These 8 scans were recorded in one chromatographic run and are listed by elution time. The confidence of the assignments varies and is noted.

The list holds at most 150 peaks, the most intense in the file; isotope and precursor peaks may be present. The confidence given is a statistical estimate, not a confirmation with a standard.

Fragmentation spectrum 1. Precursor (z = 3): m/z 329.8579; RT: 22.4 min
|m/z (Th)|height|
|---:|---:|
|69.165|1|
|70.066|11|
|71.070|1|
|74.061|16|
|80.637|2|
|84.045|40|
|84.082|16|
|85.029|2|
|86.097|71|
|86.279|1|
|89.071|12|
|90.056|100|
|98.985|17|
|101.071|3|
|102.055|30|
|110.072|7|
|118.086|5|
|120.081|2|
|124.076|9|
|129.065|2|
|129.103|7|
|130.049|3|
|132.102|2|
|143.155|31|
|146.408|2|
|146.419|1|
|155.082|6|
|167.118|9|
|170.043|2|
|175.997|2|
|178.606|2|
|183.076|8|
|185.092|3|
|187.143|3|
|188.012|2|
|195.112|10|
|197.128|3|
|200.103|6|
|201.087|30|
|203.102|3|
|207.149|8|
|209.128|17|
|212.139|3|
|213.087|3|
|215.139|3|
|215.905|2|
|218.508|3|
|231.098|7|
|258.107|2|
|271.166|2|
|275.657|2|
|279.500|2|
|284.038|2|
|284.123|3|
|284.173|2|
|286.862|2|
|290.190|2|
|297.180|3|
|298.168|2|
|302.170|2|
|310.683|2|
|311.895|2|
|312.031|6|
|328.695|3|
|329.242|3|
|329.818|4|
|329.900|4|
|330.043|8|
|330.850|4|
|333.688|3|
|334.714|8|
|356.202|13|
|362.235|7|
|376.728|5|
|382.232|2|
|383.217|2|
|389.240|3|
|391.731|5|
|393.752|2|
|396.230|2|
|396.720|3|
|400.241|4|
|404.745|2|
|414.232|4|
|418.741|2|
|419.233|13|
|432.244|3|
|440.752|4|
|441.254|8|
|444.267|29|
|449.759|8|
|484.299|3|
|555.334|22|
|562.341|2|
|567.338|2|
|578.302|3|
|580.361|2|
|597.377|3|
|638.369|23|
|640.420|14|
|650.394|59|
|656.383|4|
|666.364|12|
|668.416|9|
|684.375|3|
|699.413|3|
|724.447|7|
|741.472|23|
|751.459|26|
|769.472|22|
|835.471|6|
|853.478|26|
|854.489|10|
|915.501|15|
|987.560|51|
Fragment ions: 90.056 (y1 +A) | 200.103 (b2 +AQ) | 356.202 (b3 +R) | 178.606 (b3 2+) | 555.334 (b5 +AK) | 668.416 (b6 +L) | 334.714 (b6 2+) | 769.472 (b7 +T) | 449.759 (b8 2+ +E) | 201.087 (y2-H2O) | 183.076 (b2-NH3) | 751.459 (b7-H2O) | 376.728 (b7-NH3 2+) | 440.752 (b8-H2O 2+) | 441.254 (b8-NH3 2+) | 741.472 (a7) | 987.560 (parent) | 484.299 (int. QRAK) | 74.061 (imm T) | 84.045 (imm E-H2O) | 84.082 (imm K-NH3) | 86.097 (imm L/I) | 101.071 (imm Q) | 102.055 (imm E)
Likeliest peptide: AQRAKLTEA
Assignment confidence: firm
PTMs: none | Precursor error: +1.0 ppm | Measured neutral mass: 986.552 Da | Order not fixed by the main ion series: A1-Q2, A4-K5

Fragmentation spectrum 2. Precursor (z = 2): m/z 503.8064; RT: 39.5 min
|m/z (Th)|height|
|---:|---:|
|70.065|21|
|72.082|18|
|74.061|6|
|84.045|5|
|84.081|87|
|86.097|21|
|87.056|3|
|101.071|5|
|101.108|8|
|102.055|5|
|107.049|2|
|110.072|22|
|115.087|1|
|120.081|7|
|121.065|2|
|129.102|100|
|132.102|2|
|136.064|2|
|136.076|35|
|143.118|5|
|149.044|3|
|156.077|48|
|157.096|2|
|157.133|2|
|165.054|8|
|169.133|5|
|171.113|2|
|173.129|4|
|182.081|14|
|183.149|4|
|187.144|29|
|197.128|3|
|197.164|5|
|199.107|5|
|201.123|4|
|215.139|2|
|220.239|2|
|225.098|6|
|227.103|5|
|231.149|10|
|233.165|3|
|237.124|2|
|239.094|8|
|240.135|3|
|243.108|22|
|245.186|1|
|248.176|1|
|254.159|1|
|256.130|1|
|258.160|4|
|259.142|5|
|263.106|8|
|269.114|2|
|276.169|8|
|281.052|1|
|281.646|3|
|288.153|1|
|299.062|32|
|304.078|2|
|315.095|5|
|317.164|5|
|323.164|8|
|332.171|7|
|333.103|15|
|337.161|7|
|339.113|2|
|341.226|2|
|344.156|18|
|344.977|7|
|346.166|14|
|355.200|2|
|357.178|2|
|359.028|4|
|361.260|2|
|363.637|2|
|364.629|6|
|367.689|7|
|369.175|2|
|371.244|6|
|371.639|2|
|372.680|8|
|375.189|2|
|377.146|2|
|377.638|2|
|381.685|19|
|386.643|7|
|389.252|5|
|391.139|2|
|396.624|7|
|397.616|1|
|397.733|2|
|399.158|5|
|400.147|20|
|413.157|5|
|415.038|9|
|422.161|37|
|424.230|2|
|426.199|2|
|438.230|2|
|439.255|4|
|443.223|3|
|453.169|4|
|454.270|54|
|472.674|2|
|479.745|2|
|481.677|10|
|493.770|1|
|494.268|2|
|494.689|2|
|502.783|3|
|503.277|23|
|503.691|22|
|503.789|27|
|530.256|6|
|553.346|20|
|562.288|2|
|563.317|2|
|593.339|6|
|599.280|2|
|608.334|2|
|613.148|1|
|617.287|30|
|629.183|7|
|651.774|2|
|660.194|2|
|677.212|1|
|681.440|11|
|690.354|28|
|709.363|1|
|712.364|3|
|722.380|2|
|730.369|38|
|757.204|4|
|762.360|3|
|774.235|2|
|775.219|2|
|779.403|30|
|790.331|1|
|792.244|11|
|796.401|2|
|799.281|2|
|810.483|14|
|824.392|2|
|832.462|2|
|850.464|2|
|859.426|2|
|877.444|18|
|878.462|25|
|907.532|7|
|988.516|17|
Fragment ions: 132.102 (y1 +L) | 553.346 (y5) | 681.440 (y6 +K) | 341.226 (y6 2+) | 810.483 (y7 +E) | 907.532 (y8 +P) | 197.128 (b2 +VP) | 454.270 (b4 +EK) | 169.133 (a2) | 70.065 (imm P) | 72.082 (imm V) | 84.045 (imm E-H2O) | 84.081 (imm K-NH3) | 86.097 (imm L/I) | 101.108 (imm K) | 102.055 (imm E)
Likeliest peptide: VPEKPRPAL
Assignment confidence: fair
Measured neutral mass: 1005.598 Da
Probable second peptide in the scan: KFISSVTSH [z=2] - 156.077 (y1) | 243.108 (y2) | 276.169 (b2) | 344.156 (y3) | 389.252 (b3) | 443.223 (y4) | 530.256 (y5) | 563.317 (b5) | 617.287 (y6) | 730.369 (y7) | 850.464 (b8) | 877.444 (y8)

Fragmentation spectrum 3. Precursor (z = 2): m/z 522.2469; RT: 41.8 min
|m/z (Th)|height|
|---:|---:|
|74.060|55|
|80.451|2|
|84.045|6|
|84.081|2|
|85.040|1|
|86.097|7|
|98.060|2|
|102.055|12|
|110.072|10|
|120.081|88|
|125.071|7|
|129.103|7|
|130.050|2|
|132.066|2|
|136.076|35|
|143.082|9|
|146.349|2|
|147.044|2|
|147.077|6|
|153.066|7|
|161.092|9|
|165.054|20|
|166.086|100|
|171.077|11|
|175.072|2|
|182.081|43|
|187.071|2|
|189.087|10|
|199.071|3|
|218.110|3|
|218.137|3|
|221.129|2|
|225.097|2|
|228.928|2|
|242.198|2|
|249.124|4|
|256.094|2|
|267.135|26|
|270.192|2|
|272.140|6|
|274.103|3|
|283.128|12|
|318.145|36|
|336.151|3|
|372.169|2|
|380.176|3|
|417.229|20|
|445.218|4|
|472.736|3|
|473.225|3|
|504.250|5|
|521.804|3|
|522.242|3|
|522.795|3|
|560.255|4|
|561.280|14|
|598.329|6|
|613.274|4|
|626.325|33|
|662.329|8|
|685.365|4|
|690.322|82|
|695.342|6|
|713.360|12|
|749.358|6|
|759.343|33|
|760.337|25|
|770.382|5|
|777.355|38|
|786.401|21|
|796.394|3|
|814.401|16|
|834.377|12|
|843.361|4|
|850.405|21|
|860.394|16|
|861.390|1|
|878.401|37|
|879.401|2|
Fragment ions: 166.086 (y1 +F) | 267.135 (y2 +T) | 270.192 (b2 +RI) | 417.229 (b3 +M(ox)) | 561.280 (b5 +SG) | 690.322 (b6 +E) | 777.355 (b7 +S) | 878.401 (b8 +T) | 249.124 (y2-H2O) | 336.151 (y3-H2O) | 272.140 (b5-H2O 2+) | 626.325 (b6-CH4SO) | 713.360 (b7-CH4SO) | 759.343 (b7-H2O) | 760.337 (b7-NH3) | 380.176 (b7-H2O 2+) | 814.401 (b8-CH4SO) | 860.394 (b8-H2O) | 242.198 (a2) | 662.329 (a6) | 749.358 (a7) | 850.405 (a8) | 522.242 (parent 2+) | 161.092 (int. ST-CO) | 171.077 (int. ST-H2O) | 187.071 (int. GE) | 189.087 (int. ST) | 256.094 (int. SGE-H2O) | 274.103 (int. SGE) | 74.060 (imm T) | 84.045 (imm E-H2O) | 86.097 (imm L/I) | 102.055 (imm E) | 120.081 (imm F) | 861.390 (b8-H2O isotope) | 879.401 (b8 isotope)
Likeliest peptide: RIM(ox)SGESTF
Assignment confidence: firm
PTMs: oxidation on M3 | Precursor error: +3.7 ppm | Measured neutral mass: 1042.479 Da | Order not fixed by the main ion series: R1-I2, S4-G5

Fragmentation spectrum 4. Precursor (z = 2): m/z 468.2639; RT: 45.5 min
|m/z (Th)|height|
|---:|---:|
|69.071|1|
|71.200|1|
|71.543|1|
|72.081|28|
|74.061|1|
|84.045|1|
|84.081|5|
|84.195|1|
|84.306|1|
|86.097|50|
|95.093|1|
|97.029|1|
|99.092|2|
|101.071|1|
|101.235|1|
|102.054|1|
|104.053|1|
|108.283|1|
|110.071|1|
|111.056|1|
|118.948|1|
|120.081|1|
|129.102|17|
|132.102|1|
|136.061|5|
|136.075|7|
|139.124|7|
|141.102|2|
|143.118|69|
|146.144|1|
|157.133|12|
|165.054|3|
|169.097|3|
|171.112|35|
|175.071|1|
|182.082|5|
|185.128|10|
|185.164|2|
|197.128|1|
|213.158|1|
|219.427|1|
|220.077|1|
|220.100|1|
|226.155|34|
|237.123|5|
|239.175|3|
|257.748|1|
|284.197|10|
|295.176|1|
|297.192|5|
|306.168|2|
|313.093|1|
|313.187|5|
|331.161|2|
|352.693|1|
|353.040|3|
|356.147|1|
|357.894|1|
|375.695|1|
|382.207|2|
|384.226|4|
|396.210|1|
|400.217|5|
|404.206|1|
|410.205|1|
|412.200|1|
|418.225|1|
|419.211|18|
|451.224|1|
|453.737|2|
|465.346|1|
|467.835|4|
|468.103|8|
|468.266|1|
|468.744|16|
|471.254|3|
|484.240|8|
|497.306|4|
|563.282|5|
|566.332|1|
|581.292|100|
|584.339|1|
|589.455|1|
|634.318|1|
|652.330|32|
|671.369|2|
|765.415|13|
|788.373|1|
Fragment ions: 182.082 (y1 +Y) | 356.147 (y3 +SS) | 484.240 (y4 +K) | 581.292 (y5 +P) | 652.330 (y6 +A) | 765.415 (y7 +I) | 171.112 (b2 +AV) | 284.197 (b3 +I) | 563.282 (y5-H2O) | 634.318 (y6-H2O) | 143.118 (a2) | 468.266 (parent 2+) | 141.102 (int. AP-CO) | 157.133 (int. IA-CO) | 169.097 (int. AP) | 175.071 (int. SS) | 185.128 (int. IA) | 185.164 (int. VI-CO) | 213.158 (int. VI) | 226.155 (int. PK) | 295.176 (int. PKS-H2O) | 297.192 (int. APK) | 313.187 (int. PKS) | 384.226 (int. APKS) | 400.217 (int. PKSS) | 72.081 (imm V) | 84.081 (imm K-NH3) | 86.097 (imm L/I) | 136.075 (imm Y)
Likeliest peptide: AVIAPKSSY
Assignment confidence: firm
PTMs: none | Precursor error: +0.9 ppm | Measured neutral mass: 934.513 Da | Order not fixed by the main ion series: A1-V2

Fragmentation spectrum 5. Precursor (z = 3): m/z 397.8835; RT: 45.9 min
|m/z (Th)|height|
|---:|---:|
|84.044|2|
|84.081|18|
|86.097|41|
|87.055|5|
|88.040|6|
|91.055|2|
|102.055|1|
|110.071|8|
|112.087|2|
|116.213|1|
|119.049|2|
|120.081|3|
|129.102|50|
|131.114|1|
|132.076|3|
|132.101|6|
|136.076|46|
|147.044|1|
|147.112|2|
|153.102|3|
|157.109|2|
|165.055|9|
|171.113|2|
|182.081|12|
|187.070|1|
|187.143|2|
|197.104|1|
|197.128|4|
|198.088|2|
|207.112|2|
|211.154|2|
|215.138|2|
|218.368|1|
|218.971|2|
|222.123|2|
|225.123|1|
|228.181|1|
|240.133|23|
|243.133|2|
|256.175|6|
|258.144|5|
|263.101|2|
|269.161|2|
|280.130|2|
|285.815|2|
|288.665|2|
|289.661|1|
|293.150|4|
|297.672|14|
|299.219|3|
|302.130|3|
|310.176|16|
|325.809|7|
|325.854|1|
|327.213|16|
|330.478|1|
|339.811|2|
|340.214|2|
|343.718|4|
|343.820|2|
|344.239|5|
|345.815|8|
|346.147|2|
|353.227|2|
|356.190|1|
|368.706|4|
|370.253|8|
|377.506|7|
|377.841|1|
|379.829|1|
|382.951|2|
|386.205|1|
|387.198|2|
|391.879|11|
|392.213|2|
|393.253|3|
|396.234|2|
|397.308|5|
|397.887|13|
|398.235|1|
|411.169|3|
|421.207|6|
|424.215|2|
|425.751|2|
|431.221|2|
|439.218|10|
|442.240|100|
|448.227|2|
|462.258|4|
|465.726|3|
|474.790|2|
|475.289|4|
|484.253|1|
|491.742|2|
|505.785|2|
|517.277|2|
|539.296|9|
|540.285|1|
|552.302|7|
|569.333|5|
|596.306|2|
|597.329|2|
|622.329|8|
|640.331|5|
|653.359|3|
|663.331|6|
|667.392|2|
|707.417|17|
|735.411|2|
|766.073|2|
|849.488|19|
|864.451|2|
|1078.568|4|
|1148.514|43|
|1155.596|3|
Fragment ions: 182.081 (y1 +Y) | 310.176 (y2 +K) | 439.218 (y3 +E) | 552.302 (y4 +L) | 256.175 (b2 +RV) | 327.213 (b3 +A) | 442.240 (b4 +D) | 539.296 (b5 +P) | 505.785 (b9 2+) | 293.150 (y2-NH3) | 421.207 (y3-H2O) | 424.215 (y7-H2O 2+) | 120.081 (b2-NH3 2+) | 622.329 (b6-H2O) | 735.411 (b7-H2O) | 368.706 (b7-NH3 2+) | 864.451 (b8-H2O) | 228.181 (a2) | 299.219 (a3) | 391.879 (parent-H2O 3+) | 171.113 (int. VA) | 187.070 (int. AD) | 187.143 (int. TL-CO) | 197.128 (int. TL-H2O) | 215.138 (int. TL) | 225.123 (int. LE-H2O) | 240.133 (int. EK-H2O) | 243.133 (int. LE) | 258.144 (int. EK) | 569.333 (int. PTLEK) | 84.044 (imm E-H2O) | 84.081 (imm K-NH3) | 86.097 (imm L/I) | 88.040 (imm D) | 102.055 (imm E) | 112.087 (imm R-NH3) | 136.076 (imm Y) | 392.213 (parent-H2O 3+ isotope)
Likeliest peptide: RVADPTLEKY
Assignment confidence: firm
PTMs: none | Precursor error: -0.7 ppm | Measured neutral mass: 1190.629 Da | Order not fixed by the main ion series: R1-V2

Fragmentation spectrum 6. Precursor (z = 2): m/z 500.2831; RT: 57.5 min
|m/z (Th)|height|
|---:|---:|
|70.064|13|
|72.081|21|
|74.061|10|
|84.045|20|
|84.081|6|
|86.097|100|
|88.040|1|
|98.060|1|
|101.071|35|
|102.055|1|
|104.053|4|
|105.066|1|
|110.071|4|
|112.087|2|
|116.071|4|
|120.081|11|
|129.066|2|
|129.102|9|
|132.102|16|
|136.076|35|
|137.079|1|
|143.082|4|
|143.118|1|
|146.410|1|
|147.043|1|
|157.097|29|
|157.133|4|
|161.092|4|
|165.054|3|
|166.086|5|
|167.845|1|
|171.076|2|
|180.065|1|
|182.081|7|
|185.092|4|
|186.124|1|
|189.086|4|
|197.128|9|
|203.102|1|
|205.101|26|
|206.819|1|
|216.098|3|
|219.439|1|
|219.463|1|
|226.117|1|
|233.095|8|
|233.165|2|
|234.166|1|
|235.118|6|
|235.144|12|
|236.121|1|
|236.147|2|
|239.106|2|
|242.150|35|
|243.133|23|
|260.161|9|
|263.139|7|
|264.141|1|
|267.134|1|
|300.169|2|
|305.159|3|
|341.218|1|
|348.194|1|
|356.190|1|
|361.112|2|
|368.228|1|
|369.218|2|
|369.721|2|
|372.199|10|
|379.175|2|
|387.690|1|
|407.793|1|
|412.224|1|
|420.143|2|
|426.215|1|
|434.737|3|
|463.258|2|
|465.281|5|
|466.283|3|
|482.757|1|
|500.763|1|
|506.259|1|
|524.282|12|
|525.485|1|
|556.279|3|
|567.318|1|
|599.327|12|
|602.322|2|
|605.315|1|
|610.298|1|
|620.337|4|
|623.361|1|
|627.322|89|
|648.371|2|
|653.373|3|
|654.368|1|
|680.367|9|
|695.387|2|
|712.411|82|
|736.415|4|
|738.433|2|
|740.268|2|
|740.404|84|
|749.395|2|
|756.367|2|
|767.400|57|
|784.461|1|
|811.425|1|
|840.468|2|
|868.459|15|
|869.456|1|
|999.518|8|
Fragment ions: 132.102 (y1 +L) | 260.161 (y2 +Q) | 784.461 (y7) | 216.098 (b2 +SQ) | 372.199 (b3 +R) | 556.279 (b5 +PS) | 627.322 (b6 +A) | 740.404 (b7 +I) | 868.459 (b8 +Q) | 434.737 (b8 2+) | 242.150 (y2-H2O) | 243.133 (y2-NH3) | 610.298 (b6-NH3) | 305.159 (b6-H2O 2+) | 599.327 (a6) | 712.411 (a7) | 840.468 (a8) | 70.064 (imm P) | 84.045 (imm Q-NH3) | 86.097 (imm L/I) | 101.071 (imm Q) | 112.087 (imm R-NH3) | 869.456 (b8 isotope)
Likeliest peptide: SQRPSAIQL
Assignment confidence: firm
PTMs: none | Precursor error: +0.8 ppm | Measured neutral mass: 998.552 Da | Order not fixed by the main ion series: S1-Q2, P4-S5

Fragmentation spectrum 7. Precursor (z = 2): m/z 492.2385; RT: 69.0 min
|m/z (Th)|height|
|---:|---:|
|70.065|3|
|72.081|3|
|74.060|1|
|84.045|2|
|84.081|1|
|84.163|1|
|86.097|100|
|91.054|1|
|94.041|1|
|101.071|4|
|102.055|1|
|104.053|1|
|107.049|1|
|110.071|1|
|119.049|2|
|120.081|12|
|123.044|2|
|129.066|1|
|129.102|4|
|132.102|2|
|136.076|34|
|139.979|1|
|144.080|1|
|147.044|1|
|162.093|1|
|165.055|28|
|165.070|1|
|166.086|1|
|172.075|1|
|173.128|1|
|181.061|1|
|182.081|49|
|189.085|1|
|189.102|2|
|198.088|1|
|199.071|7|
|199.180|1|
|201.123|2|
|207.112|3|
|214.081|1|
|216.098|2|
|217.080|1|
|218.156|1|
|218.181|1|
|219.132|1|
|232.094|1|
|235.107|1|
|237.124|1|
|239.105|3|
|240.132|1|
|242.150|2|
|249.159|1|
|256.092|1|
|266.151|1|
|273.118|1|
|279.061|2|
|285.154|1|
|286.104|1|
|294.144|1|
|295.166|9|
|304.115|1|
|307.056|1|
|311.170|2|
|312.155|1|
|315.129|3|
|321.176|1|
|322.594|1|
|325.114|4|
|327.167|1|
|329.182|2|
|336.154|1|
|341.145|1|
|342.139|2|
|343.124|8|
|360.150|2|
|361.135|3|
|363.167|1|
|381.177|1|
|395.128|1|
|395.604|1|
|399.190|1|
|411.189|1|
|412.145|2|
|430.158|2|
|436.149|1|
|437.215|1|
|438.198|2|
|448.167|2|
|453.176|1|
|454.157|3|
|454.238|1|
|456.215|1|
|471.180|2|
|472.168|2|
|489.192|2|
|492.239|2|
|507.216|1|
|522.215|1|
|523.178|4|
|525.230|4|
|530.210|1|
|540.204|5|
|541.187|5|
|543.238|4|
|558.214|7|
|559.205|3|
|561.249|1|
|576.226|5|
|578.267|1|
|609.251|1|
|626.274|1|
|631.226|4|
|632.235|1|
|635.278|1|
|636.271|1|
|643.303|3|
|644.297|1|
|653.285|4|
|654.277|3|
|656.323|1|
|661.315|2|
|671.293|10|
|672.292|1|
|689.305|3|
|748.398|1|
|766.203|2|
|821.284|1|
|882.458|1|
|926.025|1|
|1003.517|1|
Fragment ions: 182.081 (y1 +Y) | 295.166 (y2 +L) | 216.098 (b2 +QS) | 273.118 (b3 +G) | 360.150 (b4 +S) | 489.192 (b5 +E) | 576.226 (b6 +S) | 689.305 (b7 +L) | 198.088 (b2-H2O) | 199.071 (b2-NH3) | 256.092 (b3-NH3) | 342.139 (b4-H2O) | 343.124 (b4-NH3) | 471.180 (b5-H2O) | 472.168 (b5-NH3) | 558.214 (b6-H2O) | 559.205 (b6-NH3) | 671.293 (b7-H2O) | 101.071 (a1) | 661.315 (a7) | 492.239 (parent 2+) | 173.128 (int. SL-CO) | 189.085 (int. SE-CO) | 201.123 (int. SL) | 214.081 (int. SGS-H2O) | 217.080 (int. SE) | 232.094 (int. SGS) | 286.104 (int. SES-H2O) | 304.115 (int. SES) | 361.135 (int. SGSE) | 84.045 (imm E-H2O) | 86.097 (imm L/I) | 102.055 (imm E) | 136.076 (imm Y) | 672.292 (b7-H2O isotope)
Likeliest peptide: QSGSESLLY
Assignment confidence: firm
PTMs: none | Precursor error: +1.7 ppm | Measured neutral mass: 982.462 Da | Order not fixed by the main ion series: Q1-S2

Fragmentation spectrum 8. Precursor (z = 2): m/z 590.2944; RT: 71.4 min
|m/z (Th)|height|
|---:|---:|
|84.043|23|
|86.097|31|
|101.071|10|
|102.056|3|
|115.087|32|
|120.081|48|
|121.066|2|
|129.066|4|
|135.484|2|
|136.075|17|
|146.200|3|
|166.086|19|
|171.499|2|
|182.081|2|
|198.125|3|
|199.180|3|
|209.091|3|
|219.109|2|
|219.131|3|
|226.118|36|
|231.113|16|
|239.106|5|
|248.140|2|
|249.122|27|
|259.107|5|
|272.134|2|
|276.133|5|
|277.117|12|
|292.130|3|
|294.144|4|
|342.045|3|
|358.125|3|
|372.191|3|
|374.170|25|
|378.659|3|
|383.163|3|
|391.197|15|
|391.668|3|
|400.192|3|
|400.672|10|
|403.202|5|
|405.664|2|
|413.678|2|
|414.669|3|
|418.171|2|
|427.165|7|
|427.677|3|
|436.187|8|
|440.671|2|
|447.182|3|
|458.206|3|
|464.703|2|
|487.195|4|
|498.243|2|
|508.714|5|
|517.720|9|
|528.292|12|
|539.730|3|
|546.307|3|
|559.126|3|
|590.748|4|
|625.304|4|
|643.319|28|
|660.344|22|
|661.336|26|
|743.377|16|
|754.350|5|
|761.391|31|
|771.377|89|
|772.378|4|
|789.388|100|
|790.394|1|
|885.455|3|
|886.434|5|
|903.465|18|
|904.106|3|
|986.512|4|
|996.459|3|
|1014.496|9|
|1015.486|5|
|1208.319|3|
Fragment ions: 166.086 (y1 +F) | 294.144 (y2 +Q) | 391.197 (y3 +P) | 903.465 (y7) | 277.117 (b2 +EF) | 546.307 (b4 +LR) | 661.336 (b5 +D) | 789.388 (b6 +Q) | 886.434 (b7 +P) | 1014.496 (b8 +Q) | 276.133 (y2-H2O) | 374.170 (y3-NH3) | 885.455 (y7-H2O) | 259.107 (b2-H2O) | 372.191 (b3-H2O) | 528.292 (b4-H2O) | 643.319 (b5-H2O) | 771.377 (b6-H2O) | 102.056 (a1) | 249.122 (a2) | 761.391 (a6) | 198.125 (int. QP-CO) | 226.118 (int. QP) | 272.134 (int. RD) | 400.192 (int. RDQ) | 84.043 (imm E-H2O) | 86.097 (imm L/I) | 101.071 (imm Q) | 120.081 (imm F) | 772.378 (b6-H2O isotope) | 790.394 (b6 isotope)
Likeliest peptide: EFLRDQPQF
Assignment confidence: firm
PTMs: none | Precursor error: +1.9 ppm | Measured neutral mass: 1178.574 Da | Order not fixed by the main ion series: E1-F2, L3-R4

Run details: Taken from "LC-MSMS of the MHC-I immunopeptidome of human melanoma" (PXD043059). Sample from Homo sapiens. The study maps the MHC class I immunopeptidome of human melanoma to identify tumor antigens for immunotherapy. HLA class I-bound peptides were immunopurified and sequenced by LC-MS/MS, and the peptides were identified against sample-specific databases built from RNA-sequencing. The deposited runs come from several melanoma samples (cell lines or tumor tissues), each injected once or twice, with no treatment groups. Tissue or cell lysis in CHAPS buffer, MHC I immunoprecipitation with W6/32 antibody beads, acid elution, C18 stage-tip peptide isolation; nanoLC-MS/MS on Orbitrap (Q Exactive HF / HF-X), positive mode, data-dependent acquisition. Experimental condition: extract: MHC class I immunoprecipitated peptides. The peptides were not produced by a protease digestion step.